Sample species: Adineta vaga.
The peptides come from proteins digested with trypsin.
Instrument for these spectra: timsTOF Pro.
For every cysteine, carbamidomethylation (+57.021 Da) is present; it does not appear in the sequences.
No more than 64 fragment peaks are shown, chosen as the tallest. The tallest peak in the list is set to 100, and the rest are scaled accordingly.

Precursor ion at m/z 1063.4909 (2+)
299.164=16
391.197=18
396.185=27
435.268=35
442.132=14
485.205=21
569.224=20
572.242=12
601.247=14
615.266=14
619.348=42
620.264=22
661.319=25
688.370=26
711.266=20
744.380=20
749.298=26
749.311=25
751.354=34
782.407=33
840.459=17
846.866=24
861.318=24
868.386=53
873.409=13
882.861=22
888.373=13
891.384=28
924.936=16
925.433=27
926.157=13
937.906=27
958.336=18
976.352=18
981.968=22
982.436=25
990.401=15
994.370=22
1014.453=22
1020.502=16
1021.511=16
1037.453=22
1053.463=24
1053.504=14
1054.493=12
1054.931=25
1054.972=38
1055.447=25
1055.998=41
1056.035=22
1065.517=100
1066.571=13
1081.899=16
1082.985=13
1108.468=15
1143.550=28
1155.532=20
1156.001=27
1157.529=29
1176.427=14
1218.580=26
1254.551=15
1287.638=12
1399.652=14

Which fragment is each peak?
b3+ at 391.197, y6+ at 619.348, b5+ at 620.264, b6+ at 749.311, y7+ at 782.407, b14++ at 846.866, b7-NH3+ at 861.318, y15++ at 868.386, y16++ at 924.936, y16++ 13C at 925.433, b16-H2O++ at 937.906, b8-NH3+ at 976.352, y17++ at 981.968, y9+ at 1020.502, y9+ 13C at 1021.511, prec-H2O++ at 1054.493, prec-NH3++ at 1054.972

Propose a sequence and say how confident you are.
YNLNDEEDLTHYGQSLSK
Posterior probability: 99%